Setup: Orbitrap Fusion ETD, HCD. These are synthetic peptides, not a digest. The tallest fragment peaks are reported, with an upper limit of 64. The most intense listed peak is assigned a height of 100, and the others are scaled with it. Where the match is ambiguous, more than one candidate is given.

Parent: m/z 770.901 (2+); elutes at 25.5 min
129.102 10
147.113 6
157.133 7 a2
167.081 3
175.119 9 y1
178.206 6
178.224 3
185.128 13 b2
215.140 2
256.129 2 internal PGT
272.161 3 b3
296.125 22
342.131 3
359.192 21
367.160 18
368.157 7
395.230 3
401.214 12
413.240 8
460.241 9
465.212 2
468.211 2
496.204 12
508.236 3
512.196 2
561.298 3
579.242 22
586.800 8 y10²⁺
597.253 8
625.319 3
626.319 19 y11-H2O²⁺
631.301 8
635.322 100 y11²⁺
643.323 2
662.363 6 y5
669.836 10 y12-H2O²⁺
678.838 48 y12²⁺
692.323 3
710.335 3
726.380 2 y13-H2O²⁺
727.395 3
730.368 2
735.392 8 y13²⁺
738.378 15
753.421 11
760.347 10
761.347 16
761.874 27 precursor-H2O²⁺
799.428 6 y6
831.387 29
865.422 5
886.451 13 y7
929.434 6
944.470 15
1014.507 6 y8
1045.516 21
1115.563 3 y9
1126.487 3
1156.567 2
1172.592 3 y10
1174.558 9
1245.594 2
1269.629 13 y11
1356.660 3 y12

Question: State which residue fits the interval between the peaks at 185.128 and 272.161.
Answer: The match is serine (S): gap 87.033, residue mass 87.032.

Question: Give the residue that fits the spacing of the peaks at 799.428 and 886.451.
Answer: Difference 87.023, in line with serine (S) (residue mass 87.032).

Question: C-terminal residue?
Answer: Arginine (R)

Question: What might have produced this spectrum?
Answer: ALSPGTQSHTC[Carbamidomethyl]LLR, 0.99

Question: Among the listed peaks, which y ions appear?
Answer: y1, y5, y6, y7, y8, y9, y10, y11, y12 and y13.

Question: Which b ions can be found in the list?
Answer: b2 and b3.

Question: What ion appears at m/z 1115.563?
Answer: That's y9 at m/z 1115.563, in other words the last 9 residues (TQSHTCLLR), charge 1+.

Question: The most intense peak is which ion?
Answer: m/z: 635.322 | Ion: y11²⁺ | Description: the last 11 residues (PGTQSHTCLLR), charge 2+